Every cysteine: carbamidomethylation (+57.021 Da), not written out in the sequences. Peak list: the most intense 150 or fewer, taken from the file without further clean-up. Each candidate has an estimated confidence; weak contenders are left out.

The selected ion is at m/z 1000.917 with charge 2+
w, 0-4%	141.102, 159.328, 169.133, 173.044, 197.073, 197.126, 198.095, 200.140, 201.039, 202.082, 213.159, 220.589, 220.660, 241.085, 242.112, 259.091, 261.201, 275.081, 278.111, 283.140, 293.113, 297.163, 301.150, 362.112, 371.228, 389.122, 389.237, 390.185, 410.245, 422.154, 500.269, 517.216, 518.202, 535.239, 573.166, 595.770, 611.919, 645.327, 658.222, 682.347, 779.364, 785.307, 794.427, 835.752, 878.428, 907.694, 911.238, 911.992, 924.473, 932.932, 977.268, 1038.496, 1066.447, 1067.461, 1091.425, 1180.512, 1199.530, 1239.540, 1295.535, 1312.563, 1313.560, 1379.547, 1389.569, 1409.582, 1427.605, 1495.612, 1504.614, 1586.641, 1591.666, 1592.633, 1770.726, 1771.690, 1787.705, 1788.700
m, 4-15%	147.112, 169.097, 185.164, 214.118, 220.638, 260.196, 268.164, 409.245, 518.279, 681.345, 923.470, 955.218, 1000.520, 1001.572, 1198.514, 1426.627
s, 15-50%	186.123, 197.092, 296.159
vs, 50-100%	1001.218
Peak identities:
- 147.11: y1 +K
- 260.20: y2 +I
- 389.24: y3 +E
- 518.28: y4 +E
- 681.35: y5 +Y
- 794.43: y6 +L
- 923.47: y7 +E
- 1038.50: y8 +D
- 1312.56: y10 +NC
- 1586.64: y12 +CN
- 1787.71: y14 +SN
- 214.12: b2 +NV
- 301.15: b3 +S
- 371.23: y3-H2O
- 500.27: y4-H2O
- 1180.51: y9-H2O
- 1295.54: y10-NH3
- 1409.58: y11-NH3
- 197.09: b2-NH3
- 283.14: b3-H2O
- 186.12: a2
- 202.08: internal SN
- 259.09: internal EE
- 275.08: internal NC
- 293.11: internal YE
- 362.11: internal SNC
- 389.12: internal NCN
- 422.15: internal YEE
- 535.24: internal ELYE
- 198.10: b2-NH3 13C
- 261.20: y2 13C
- 682.35: y5 13C
- 924.47: y7 13C
- 1313.56: y10 13C
- 1788.70: y14 13C
Ranking:
- NVSNCNNCDELYEEIK	99%
Molecular formula: C80H125N23O33S2; Explained intensity: 34%; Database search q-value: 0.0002; Protein match: Apoptosis-inducing factor, putative (PF3D7_0720400, Q8IBP8); Residues: 269-284; Taxon: Plasmodium falciparum; Measured neutral mass: 1999.819 Da; Residues the ladder does not order: N1-V2, C5-N6, N7-C8

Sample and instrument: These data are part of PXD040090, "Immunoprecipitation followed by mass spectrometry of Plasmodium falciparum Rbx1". Source organism: Plasmodium falciparum 3D7. Sample conditions: treatment: Myc-Trap immunoprecipitation; extract: anti-Myc immunoprecipitate eluate. Digestion of the proteins employed trypsin. The fragmentation method was HCD, and the measurements were made on Q Exactive HF.